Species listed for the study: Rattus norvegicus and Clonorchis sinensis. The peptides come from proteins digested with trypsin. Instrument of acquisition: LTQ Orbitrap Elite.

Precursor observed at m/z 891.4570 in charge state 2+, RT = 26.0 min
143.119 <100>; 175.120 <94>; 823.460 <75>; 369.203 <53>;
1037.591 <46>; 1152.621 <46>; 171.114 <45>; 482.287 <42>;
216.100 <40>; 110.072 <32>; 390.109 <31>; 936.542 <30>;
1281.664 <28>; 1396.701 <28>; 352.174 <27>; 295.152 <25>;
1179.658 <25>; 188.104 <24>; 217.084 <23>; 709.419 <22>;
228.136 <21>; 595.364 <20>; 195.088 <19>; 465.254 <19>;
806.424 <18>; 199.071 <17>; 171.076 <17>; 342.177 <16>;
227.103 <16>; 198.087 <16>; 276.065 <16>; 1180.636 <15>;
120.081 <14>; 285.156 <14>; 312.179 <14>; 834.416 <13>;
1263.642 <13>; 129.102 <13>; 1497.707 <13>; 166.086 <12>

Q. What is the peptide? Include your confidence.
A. GLNTDEDTINNILGHR (0.99)

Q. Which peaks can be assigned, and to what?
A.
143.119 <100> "a2"; 175.120 <94> "y1"; 823.460 <75> "y7"; 369.203 <53> "y3";
1037.591 <46> "y9"; 1152.621 <46> "y10"; 171.114 <45> "b2"; 482.287 <42> "y4";
216.100 <40> "int NT"; 110.072 <32> "imm H"; 390.109 <31> "unassigned"; 936.542 <30> "y8";
1281.664 <28> "y11"; 1396.701 <28> "y12"; 352.174 <27> "y3-17"; 295.152 <25> "y2-17";
1179.658 <25> "unassigned"; 188.104 <24> "int NT-28"; 217.084 <23> "int TD"; 709.419 <22> "y6";
228.136 <21> "int LN"; 595.364 <20> "y5"; 195.088 <19> "int GH"; 465.254 <19> "y4-17";
806.424 <18> "y7-17"; 199.071 <17> "int TD-18"; 171.076 <17> "unassigned"; 342.177 <16> "int INN";
227.103 <16> "unassigned"; 198.087 <16> "int NT-18"; 276.065 <16> "unassigned"; 1180.636 <15> "unassigned";
120.081 <14> "unassigned"; 285.156 <14> "b3"; 312.179 <14> "y2"; 834.416 <13> "unassigned";
1263.642 <13> "y11-18"; 129.102 <13> "unassigned"; 1497.707 <13> "unassigned"; 166.086 <12> "unassigned"

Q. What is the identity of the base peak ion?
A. The annotation at m/z 143.119 is a2, which stands for the first 2 residues (GL), charge 1+, minus CO.

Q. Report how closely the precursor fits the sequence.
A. Theoretical m/z 891.4425; mass error +16.3 ppm.

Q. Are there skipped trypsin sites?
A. Zero missed sites.

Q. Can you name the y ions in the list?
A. y1, y2, y3, y4, y5, y6, y7, y8, y9, y10, y11 and y12.